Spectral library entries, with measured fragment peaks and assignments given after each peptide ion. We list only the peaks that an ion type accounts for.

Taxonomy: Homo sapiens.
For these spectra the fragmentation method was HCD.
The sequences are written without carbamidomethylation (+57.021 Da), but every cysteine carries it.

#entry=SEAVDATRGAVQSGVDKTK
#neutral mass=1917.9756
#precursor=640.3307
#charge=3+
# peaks
129.102 | 58 <y1-H2O>
189.086 | 491 <a2>
217.081 | 627 <b2>
244.129 | 50 <DK internal>
248.161 | 39 <y2>
288.118 | 468 <b3>
359.192 | 54 <y7-NH3++>
376.254 | 64 <y3>
387.186 | 46 <b4>
491.278 | 30 <y4>
627.813 | 24 <b13-H2O++>
647.369 | 60 <y6>
673.868 | 64 <y13++>
709.387 | 134 <y14++>
709.891 | 163 <y14++ 13C>
734.403 | 124 <y7>
757.894 | 74 <y15-H2O++>
758.396 | 82 <y15-NH3++>
766.903 | 815 <y15++>
807.423 | 23 <y16-H2O++>
816.438 | 485 <y16++>
842.949 | 46 <y17-H2O++>
843.442 | 95 <y17-NH3++>
851.954 | 1000 <y17++>
862.452 | 51 <y8>
907.951 | 27 <y18-NH3++>
1057.522 | 67 <b11>
Confidence: 0.99

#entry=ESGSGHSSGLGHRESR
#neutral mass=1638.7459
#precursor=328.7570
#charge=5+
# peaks
102.056 | 63 <a1>
110.072 | 360 <imm(H)>
117.066 | 240 <SG-CO internal>
145.061 | 164 <SG internal>
167.093 | 50 <GH-CO internal>
175.119 | 55 <y1>
195.088 | 162 <GH internal>
199.072 | 182 <b2-H2O>
228.789 | 41 <y5+++>
247.797 | 55 <y6+++>
262.151 | 156 <y2>
274.151 | 45 <y4++>
282.120 | 74 <SGH internal>
302.947 | 50 <y15^5>
303.148 | 46 <y15^5 13C>
304.498 | 36 <y8+++>
334.168 | 42 <y5-NH3++>
342.682 | 122 <y5++>
362.520 | 46 <y10+++>
362.678 | 57 <y6-NH3++>
371.191 | 1000 <y6++>
391.193 | 38 <y3>
408.206 | 375 <y11+++>
427.213 | 398 <y12+++>
427.733 | 139 <y7++>
456.224 | 460 <y13+++>
456.244 | 291 <y8++>
475.232 | 342 <y14+++>
499.760 | 247 <y9++>
534.271 | 36 <y10-H2O++>
543.277 | 653 <y10++>
611.807 | 72 <y11++>
Confidence: 0.99

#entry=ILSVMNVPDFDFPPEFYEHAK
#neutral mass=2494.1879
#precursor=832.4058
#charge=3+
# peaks
110.072 | 76 <imm(H)>
120.082 | 449 <imm(F)>
129.103 | 148 <y1-H2O>
136.076 | 300 <imm(Y)>
147.114 | 57 <y1>
199.181 | 423 <a2>
213.088 | 76 <PD internal>
227.176 | 306 <b2>
246.092 | 205 <MN internal>
263.103 | 48 <DF internal>
296.197 | 206 <b3-H2O>
314.209 | 130 <b3>
345.160 | 43 <VMN internal>
355.211 | 67 <y3>
360.155 | 51 <PDF internal>
395.266 | 72 <b4-H2O>
432.191 | 80 <SVMN internal>
475.183 | 331 <PDFD internal>
484.253 | 44 <y4>
510.744 | 77 <y8++>
559.272 | 847 <y9++>
622.256 | 159 <PDFDF internal>
740.407 | 52 <b7-NH3>
757.433 | 144 <b7>
794.383 | 72 <y6>
869.889 | 313 <y14++>
1020.480 | 646 <y8>
1099.510 | 69 <y9-H2O>
1117.536 | 1000 <y9>
1264.614 | 185 <y10>
1379.638 | 145 <y11>
1738.790 | 237 <y14>
Confidence: 0.99